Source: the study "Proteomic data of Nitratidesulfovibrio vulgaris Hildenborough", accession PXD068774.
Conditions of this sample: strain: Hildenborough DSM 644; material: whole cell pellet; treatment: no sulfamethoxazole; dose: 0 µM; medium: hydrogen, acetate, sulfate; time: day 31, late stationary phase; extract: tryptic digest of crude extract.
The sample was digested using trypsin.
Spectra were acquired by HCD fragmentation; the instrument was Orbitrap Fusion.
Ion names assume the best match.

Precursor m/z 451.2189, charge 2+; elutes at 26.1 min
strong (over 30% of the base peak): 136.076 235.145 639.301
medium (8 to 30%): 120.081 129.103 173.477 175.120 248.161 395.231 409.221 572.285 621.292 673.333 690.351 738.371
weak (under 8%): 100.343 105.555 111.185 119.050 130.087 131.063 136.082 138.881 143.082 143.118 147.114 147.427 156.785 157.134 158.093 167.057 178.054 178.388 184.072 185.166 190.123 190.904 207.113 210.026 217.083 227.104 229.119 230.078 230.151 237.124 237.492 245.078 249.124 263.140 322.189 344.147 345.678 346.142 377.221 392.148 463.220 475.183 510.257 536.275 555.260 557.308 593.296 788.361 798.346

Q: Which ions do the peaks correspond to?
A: 147.114 (y1) | 248.161 (y2) | 395.231 (y3) | 510.257 (y4) | 639.301 (y5) | 738.371 (y6) | 263.140 (b2) | 129.103 (y1-18) | 130.087 (y1-17) | 230.151 (y2-18) | 377.221 (y3-18) | 621.292 (y5-18) | 235.145 (a2) | 217.083 (ED-28 internal) | 229.119 (VE internal) | 245.078 (ED internal) | 249.124 (FT internal) | 344.147 (VED internal) | 392.148 (EDF internal) | 120.081 (immonium F) | 136.076 (immonium Y)

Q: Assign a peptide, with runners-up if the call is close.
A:
1. YVEDFTK: 99%

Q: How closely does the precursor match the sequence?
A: Expected m/z 451.2187; deviation +0.4 ppm.